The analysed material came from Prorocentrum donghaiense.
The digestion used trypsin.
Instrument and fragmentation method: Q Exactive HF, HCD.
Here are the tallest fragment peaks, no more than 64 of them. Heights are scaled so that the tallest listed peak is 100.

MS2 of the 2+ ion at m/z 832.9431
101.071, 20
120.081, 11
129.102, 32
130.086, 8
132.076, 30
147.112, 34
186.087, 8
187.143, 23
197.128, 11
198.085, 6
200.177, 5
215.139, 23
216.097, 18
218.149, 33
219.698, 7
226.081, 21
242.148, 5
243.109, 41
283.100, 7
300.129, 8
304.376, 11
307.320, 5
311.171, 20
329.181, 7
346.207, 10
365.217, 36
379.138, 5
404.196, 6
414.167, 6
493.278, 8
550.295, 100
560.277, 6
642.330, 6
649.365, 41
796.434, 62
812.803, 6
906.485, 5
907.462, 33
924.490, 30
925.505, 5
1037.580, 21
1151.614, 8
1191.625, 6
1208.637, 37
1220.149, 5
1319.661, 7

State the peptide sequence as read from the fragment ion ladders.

The precursor is at m/z 832.9431, its charge is 2+, and its neutral mass is 1663.872 Da.

y ions, from the C-terminus, starting at water plus a proton (19.018):
y1 147.112: +128.094 = K
y2 218.149: +71.037 = A
y3 365.217: +147.068 = F
y4 493.278: +128.061 = Q
y5 550.295: +57.017 = G
y6 649.365: +99.070 = V
y7 796.434: +147.069 = F
y8 924.490: +128.056 = Q
y9 1037.580: +113.090 = L/I
y10 1151.614: +114.034 = N
y11 1208.637: +57.023 = G
Interval from the last y ion to the full peptide (MH+): 456.24 = a gap, left open

b ladder as read from the N-terminus, with a proton (1.007) as the base:
b2 215.139: +214.132 = a gap (could be L/I + T, in either order)
b3 329.181: +114.042 = N

Given the precursor mass, the b ion at 329.181 and the y ion at 1208.637 break bonds that are 128.07 apart: Q

What the steps support is {214.132}NQGNLQFVGQFAK; they leave the rest open. Mass does not tell L from I, so L stands for either.

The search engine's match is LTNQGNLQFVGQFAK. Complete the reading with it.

214.132: LT, 214.132 by calculation
Total: 1663.868 Da calculated, 1663.872 Da from the precursor.

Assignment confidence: 99%
Peaks accounted for: 147.112 y1 | 218.149 y2 | 365.217 y3 | 493.278 y4 | 550.295 y5 | 649.365 y6 | 796.434 y7 | 924.490 y8 | 1037.580 y9 | 1151.614 y10 | 1208.637 y11 | 215.139 b2 | 329.181 b3 | 129.102 y1-H2O | 130.086 y1-NH3 | 907.462 y8-NH3 | 1191.625 y11-NH3 | 1319.661 y12-NH3 | 197.128 b2-H2O | 311.171 b3-H2O | 187.143 a2 | 186.087 int QG | 198.085 int TN-H2O | 216.097 int TN | 242.148 int LQ | 243.109 int NQ | 300.129 int NQG | 101.071 imm Q | 120.081 imm F